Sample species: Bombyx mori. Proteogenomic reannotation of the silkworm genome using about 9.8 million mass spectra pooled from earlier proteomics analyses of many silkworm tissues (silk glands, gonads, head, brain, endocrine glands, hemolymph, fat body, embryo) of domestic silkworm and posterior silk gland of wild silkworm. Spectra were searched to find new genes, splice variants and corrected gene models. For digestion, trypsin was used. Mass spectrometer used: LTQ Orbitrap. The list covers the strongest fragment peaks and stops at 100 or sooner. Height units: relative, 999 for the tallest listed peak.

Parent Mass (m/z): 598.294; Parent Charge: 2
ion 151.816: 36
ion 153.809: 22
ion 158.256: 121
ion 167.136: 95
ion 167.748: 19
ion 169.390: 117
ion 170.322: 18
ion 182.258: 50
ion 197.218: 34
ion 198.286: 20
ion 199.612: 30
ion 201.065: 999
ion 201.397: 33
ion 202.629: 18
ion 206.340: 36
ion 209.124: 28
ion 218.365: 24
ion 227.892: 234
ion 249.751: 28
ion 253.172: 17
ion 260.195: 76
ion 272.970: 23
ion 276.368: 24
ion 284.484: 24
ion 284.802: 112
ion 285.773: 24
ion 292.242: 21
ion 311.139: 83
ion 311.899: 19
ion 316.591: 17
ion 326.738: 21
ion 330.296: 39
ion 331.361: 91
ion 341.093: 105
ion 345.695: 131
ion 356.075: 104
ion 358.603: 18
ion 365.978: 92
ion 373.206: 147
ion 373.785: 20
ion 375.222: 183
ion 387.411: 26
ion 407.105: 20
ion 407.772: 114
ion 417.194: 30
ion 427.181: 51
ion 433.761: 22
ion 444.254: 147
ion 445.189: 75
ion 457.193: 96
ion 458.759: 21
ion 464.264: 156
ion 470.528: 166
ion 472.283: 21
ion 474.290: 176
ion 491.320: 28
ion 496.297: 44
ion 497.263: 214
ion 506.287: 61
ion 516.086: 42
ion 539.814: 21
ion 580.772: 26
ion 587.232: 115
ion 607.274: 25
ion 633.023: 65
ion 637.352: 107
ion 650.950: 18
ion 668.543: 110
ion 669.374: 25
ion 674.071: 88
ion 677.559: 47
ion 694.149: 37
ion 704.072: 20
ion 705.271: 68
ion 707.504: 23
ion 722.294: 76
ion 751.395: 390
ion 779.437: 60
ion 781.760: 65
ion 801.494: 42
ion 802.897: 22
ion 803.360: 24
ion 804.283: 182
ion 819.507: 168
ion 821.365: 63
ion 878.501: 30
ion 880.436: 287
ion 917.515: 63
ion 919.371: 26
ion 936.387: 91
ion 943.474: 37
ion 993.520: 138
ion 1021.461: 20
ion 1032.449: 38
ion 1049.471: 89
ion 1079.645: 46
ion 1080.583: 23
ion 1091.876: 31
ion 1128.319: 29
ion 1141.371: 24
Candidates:
- SN(deam)LENYVDIK, firm, 98%
Modified residues: deamidation on N2 | Molecular formula: C52H82N12O20 | Calculated mass: 1194.5768 Da | Intensity explained: 28% | Cleavages seen: 8 of 9 | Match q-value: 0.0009 | Neutral mass: 1194.573 Da | Stretches of unproven order: S1-N2
What each peak is:
y2	260.195
y3	375.222
a4	417.194
b4-18	427.181
b4	445.189
y4	474.290
y8(2+)	497.263
y5	637.352
b6-17	705.271
b6	722.294
y6	751.395
b7	821.365
y7	880.436
b8-17	919.371
b8	936.387
y8	993.520
b9-17	1032.449
b9	1049.471